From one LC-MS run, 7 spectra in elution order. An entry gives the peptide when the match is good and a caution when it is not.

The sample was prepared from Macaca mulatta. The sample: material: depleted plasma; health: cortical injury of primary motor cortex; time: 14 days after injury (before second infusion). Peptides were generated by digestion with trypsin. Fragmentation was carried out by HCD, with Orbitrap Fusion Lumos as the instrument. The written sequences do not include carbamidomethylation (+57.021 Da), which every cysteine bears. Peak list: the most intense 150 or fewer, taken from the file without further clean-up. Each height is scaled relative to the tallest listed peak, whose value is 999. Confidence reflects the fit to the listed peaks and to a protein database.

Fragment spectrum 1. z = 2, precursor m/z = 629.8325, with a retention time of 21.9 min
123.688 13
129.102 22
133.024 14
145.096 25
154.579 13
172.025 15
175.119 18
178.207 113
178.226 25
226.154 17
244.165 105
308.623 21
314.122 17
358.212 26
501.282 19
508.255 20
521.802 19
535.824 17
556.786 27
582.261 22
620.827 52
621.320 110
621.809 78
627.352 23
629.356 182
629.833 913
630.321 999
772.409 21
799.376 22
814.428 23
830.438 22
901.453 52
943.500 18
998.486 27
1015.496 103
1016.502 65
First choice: CREVKVENPK (prob. 0.90)
Modifications: only the fixed ones | Formula: C52H91N17O17S
Matched peaks:
129.102	y1-H2O
226.154	y2-H2O
244.165	y2
358.212	y3
508.255	b8^2
556.786	b9^2
620.827	precursor-H2O^2
621.320	precursor-NH3^2
629.833	precursor^2
772.409	b6
901.453	b7
998.486	b8-NH3
1015.496	b8
1016.502	b8 M+1

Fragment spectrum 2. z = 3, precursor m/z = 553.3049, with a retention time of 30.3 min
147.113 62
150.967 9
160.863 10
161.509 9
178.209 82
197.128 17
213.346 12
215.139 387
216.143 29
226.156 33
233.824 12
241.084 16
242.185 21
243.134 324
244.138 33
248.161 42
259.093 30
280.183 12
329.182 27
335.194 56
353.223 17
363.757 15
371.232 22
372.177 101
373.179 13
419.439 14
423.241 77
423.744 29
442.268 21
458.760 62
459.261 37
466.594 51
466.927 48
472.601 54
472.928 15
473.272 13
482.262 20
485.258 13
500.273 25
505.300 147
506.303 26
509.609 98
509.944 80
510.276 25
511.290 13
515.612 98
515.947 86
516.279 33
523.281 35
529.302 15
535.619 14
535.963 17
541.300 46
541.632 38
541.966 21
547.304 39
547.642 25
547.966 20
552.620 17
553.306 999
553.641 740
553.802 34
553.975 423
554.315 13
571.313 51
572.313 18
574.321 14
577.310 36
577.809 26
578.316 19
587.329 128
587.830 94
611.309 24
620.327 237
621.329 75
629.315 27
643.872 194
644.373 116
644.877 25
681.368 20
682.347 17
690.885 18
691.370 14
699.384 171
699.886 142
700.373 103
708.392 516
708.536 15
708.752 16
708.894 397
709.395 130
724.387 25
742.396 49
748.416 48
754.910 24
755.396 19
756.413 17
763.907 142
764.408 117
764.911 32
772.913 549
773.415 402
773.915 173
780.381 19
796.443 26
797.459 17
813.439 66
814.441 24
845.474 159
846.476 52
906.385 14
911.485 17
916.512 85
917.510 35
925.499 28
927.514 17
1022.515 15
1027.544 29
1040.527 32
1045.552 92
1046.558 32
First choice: LEEVGGASLAQLEITK (prob. 0.55)
Matched peaks:
147.113	y1
215.139	a2
216.143	a2 M+1
241.084	int. EE-H2O
243.134	b2
244.138	b2 M+1
248.161	y2
259.093	int. EE
329.182	int. GASL
372.177	b3
373.179	b3 M+1
515.612	y15^3
515.947	y15^3 M+1
516.279	y15^3 M+2
547.304	precursor-H2O^3
547.642	precursor-H2O^3 M+1
553.306	precursor^3
553.641	precursor^3 M+1
553.975	precursor^3 M+2
643.872	y13^2
644.373	y13^2 M+1
644.877	y13^2 M+2
699.384	y14-H2O^2
699.886	y14-H2O^2 M+1
708.392	y14^2
708.894	y14^2 M+1
709.395	y14^2 M+2
763.907	y15-H2O^2
764.408	y15-H2O^2 M+1
764.911	y15-H2O^2 M+2
772.913	y15^2
773.415	y15^2 M+1
773.915	y15^2 M+2

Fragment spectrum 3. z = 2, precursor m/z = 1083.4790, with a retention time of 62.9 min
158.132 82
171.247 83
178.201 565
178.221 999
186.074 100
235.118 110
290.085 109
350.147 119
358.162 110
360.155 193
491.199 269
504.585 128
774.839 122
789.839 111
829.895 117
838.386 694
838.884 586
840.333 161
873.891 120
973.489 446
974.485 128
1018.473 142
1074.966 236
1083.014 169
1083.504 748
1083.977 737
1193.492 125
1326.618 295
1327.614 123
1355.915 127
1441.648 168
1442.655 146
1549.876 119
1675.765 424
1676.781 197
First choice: MPFDPHDTHDSRFYWSK (prob. 0.90)
Modifications: none | Formula: C99H132N26O28S
Matched peaks:
235.118	int. PH
350.147	int. DPH
358.162	b3-H2O
360.155	int. PFD
491.199	b4
838.386	y13^2
838.884	y13^2 M+1
840.333	b7
973.489	y7
974.485	y7 M+1
1074.966	precursor-NH3^2
1326.618	y10
1327.614	y10 M+1
1441.648	y11
1442.655	y11 M+1
1675.765	y13
1676.781	y13 M+1

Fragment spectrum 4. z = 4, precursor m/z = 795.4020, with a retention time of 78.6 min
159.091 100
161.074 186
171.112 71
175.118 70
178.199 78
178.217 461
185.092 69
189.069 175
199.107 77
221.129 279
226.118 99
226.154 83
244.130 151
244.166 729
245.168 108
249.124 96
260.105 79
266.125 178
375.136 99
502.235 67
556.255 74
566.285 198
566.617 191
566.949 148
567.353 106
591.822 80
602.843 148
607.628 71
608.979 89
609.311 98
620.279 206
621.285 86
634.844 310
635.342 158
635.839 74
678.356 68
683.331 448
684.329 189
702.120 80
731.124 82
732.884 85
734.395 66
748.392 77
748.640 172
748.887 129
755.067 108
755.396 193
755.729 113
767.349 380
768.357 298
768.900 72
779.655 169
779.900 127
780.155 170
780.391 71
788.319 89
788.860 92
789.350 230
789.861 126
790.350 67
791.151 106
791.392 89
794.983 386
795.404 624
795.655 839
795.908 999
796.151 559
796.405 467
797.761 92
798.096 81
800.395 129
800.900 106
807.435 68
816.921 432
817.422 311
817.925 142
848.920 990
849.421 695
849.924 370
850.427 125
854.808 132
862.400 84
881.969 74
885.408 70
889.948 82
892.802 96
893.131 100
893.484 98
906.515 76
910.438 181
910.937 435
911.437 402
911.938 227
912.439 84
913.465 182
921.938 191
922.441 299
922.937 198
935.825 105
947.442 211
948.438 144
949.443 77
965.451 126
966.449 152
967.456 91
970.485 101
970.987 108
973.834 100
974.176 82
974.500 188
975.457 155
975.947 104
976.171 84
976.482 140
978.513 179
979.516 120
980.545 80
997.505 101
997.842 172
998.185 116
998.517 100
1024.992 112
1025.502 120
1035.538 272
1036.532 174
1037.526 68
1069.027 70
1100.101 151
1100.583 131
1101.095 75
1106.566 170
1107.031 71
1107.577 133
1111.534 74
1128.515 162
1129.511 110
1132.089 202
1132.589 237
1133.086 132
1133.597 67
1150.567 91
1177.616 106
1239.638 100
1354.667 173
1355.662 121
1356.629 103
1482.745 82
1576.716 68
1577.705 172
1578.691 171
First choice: GMADQDGLKPIIDKPSEDSPPLEM[Oxidation]LGPRR (prob. 0.90)
Modifications: oxidation on M24 | Formula: C135H224N38O46S2 | Protein: Inter-alpha-trypsin inhibitor heavy chain H1 (ITIH1, F7GAT9)
Matched peaks:
161.074	a2
175.118	y1
189.069	b2
260.105	b3
375.136	b4
566.285	y15^3
566.617	y15^3 M+1
566.949	y15^3 M+2
567.353	int. PIIDK
602.843	y11-CH4SO^2
608.979	y16^3
609.311	y16^3 M+1
634.844	y11^2
635.342	y11^2 M+1
635.839	y11^2 M+2
732.884	b14-H2O^2
755.067	y20^3
755.396	y20^3 M+1
755.729	y20^3 M+2
788.319	b8
791.151	precursor-NH3^4
791.392	y14-H2O^2
795.404	precursor^4
795.655	precursor^4 M+1
795.908	precursor^4 M+2
796.151	precursor^4 M+3
797.761	y21^3
798.096	y21^3 M+1
800.395	y14^2
800.900	y14^2 M+1
816.921	y15-CH4SO^2
817.422	y15-CH4SO^2 M+1
817.925	y15-CH4SO^2 M+2
848.920	y15^2
849.421	y15^2 M+1
849.924	y15^2 M+2
850.427	y15^2 M+3
889.948	b17-NH3^2
892.802	y24^3
893.131	y24^3 M+1
947.442	b18-NH3^2
970.485	y17^2
970.987	y17^2 M+1
973.834	y26^3
974.176	y26^3 M+1
997.505	y27^3
997.842	y27^3 M+1
998.185	y27^3 M+2
998.517	y27^3 M+3
1132.089	y20^2
1132.589	y20^2 M+1
1133.086	y20^2 M+2
1133.597	y20^2 M+3
1239.638	b12
1354.667	b13
1355.662	b13 M+1
1482.745	b14
Likely interfering peptide: HQPQEFPTYVEPTNDEICEAFRKDPK (4+, m/z 794.63): y2 244.166, b2 266.125, b5 620.279, b6 767.349, b8 965.451, b9 1128.515, y9 1150.567, b11 1356.629

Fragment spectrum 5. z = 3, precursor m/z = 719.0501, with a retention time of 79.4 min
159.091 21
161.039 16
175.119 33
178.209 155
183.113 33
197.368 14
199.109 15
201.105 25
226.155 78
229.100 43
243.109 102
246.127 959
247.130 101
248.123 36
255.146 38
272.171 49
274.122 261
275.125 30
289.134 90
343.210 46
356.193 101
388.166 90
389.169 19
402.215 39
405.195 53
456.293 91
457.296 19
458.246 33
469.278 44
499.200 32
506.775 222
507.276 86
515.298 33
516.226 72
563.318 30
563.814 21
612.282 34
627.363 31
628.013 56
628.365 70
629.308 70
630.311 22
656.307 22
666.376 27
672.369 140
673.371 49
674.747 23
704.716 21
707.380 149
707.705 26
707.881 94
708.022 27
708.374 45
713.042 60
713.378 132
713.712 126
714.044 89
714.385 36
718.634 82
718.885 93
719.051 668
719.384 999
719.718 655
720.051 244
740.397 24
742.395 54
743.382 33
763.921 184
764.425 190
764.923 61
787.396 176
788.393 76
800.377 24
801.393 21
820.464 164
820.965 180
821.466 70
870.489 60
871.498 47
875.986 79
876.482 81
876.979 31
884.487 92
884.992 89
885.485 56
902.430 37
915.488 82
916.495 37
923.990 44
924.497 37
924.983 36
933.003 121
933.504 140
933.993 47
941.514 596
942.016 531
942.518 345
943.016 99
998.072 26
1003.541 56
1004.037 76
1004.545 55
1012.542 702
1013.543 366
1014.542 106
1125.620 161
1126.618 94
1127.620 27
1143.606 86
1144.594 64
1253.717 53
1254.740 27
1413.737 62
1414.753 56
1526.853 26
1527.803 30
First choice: TKDLGNLQAASWRLQNPSR (prob. 0.85)
Modifications: none | Formula: C92H151N31O29
Matched peaks:
159.091	immonium W
175.119	y1
356.193	int. NLQ
506.775	b10^2
507.276	b10^2 M+1
707.380	y12^2
707.881	y12^2 M+1
713.042	precursor-H2O^3
713.378	precursor-NH3^3
713.712	precursor-NH3^3 M+1
714.044	precursor-NH3^3 M+2
714.385	precursor-NH3^3 M+3
719.051	precursor^3
719.384	precursor^3 M+1
719.718	precursor^3 M+2
720.051	precursor^3 M+3
763.921	y13^2
764.425	y13^2 M+1
764.923	y13^2 M+2
870.489	y7
871.498	y7 M+1
941.514	b9
942.518	b9 M+1
1012.542	b10
1013.543	b10 M+1
1014.542	b10 M+2
1143.606	y9
1413.737	y12

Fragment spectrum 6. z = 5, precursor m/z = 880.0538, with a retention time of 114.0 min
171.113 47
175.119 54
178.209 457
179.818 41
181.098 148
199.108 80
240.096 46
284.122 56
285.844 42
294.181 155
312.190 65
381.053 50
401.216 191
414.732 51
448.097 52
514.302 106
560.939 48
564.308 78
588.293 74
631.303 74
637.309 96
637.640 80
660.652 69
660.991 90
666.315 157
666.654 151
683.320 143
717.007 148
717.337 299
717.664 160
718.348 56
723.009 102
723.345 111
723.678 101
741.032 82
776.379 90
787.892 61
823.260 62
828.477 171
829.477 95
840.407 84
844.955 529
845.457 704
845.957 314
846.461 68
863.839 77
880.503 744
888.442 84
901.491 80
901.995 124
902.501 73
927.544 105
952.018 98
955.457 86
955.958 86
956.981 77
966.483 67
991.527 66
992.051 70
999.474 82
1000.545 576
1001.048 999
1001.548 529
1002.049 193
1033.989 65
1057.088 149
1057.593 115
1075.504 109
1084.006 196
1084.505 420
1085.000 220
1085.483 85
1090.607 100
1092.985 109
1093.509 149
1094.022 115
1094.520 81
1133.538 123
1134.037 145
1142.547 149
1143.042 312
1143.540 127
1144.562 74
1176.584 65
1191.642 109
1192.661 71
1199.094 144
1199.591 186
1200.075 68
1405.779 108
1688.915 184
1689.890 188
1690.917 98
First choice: NM[Oxidation]ATRPYSIHAHGVQTESSTVIPTLPGETLTYVWKIPER (prob. 0.90)
Modifications: oxidation on M2 | Formula: C196H307N53O60S
Matched peaks:
171.113	int. PT-CO
175.119	y1
181.098	int. PT-H2O
199.108	int. PT
294.181	int. IPT-H2O
312.190	int. IPT
401.216	y3
414.732	y6^2
514.302	y4
637.309	b17^3
637.640	b17^3 M+1
666.315	b18^3
666.654	b18^3 M+1
776.379	b14^2
828.477	y6
829.477	y6 M+1
840.407	b15^2
844.955	y14^2
845.457	y14^2 M+1
845.957	y14^2 M+2
846.461	y14^2 M+3
901.491	y15^2
901.995	y15^2 M+1
902.501	y15^2 M+2
927.544	y7
952.018	y16^2
955.457	b17^2
955.958	b17^2 M+1
991.527	y17-H2O^2
992.051	y17-NH3^2
1000.545	y17^2
1001.048	y17^2 M+1
1001.548	y17^2 M+2
1002.049	y17^2 M+3
1033.989	b19-NH3^2
1057.088	y18^2
1057.593	y18^2 M+1
1084.006	b20-H2O^2
1084.505	b20-NH3^2
1085.000	b20-NH3^2 M+1
1090.607	y8
1133.538	b21-H2O^2
1134.037	b21-H2O^2 M+1
1142.547	b21^2
1143.042	b21^2 M+1
1143.540	b21^2 M+2
1191.642	y9
1199.094	b22^2
1199.591	b22^2 M+1
1405.779	y11
1688.915	y14

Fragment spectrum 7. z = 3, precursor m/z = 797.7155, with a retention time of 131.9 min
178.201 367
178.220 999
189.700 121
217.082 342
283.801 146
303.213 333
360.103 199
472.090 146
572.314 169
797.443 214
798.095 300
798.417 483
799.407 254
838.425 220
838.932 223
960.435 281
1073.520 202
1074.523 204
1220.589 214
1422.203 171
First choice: DEDQEVLLQTFLDDASPGDKR (prob. 0.90)
Modifications: none | Formula: C101H159N27O40
Matched peaks:
217.082	a2
303.213	y2
360.103	b3
572.314	y5
960.435	y9
1073.520	y10
1074.523	y10 M+1
1220.589	y11